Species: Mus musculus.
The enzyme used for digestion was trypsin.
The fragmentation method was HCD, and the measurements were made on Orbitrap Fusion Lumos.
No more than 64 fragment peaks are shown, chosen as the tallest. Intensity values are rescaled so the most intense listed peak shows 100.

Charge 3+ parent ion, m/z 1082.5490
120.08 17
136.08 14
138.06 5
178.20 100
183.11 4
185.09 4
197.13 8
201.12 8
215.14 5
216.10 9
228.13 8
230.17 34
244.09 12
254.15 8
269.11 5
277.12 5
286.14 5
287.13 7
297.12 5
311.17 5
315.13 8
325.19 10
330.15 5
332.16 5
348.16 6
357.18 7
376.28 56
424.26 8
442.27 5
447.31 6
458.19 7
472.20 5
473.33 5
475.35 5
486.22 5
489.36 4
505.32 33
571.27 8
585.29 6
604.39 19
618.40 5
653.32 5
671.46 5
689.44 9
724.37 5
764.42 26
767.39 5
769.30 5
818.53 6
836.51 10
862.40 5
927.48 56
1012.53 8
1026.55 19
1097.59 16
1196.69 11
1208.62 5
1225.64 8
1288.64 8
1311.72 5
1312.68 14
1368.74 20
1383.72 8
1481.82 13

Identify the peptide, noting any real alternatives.
  AGLTVNDIDIFEINEAFASQAVYC(cam)VEK(tmt) (prob. 0.99)

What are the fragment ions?
mz,ion
376.28,y1
927.48,y5
230.17,intact tag
505.32,y2
764.42,y4
1026.55,y6
604.39,y3
120.08,F immonium
1097.59,y7
136.08,Y immonium
1312.68,y9
244.09,int(NE)
325.19,b4-H2O
216.10,int(SQ)
228.13,int(IN)
315.13,int(NEA)
1225.64,y8
424.26,b5-H2O
1288.64,b12
1383.72,y10
1012.53,b10
201.12,int(TV)
197.13,int(LT-H2O)
287.13,int(ASQ)
357.18,int(EIN)
458.19,int(NDID)
348.16,int(EAF)
330.15,int(EAF-H2O)
486.22,int(EINE)
767.39,b8-NH3
215.14,int(LT)
653.32,b7-H2O
277.12,int(FE)
442.27,b5
297.12,int(NEA-H2O)
1208.62,y8-NH3
183.11,int(TV-H2O)

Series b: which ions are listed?
b5, b10 and b12.